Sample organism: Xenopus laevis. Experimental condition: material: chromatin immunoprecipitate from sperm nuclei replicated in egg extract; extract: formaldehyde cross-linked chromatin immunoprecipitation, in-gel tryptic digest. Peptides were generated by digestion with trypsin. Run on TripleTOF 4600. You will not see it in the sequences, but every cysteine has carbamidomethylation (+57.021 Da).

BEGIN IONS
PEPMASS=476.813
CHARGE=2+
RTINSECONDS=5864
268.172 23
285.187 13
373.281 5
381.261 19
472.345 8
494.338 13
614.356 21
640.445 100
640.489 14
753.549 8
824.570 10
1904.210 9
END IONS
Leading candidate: AGALPAVLLK, very likely, 90%
Chemical formula: C45H81N11O11
Calculated monoisotopic mass: 951.6117 Da
Stretches of unproven order: A1-G2, A3-L4, P5-A6, L8-K10
Assigned peaks:
* 373.281 = y3
* 472.345 = y4
* 640.445 = y6
* 824.570 = y8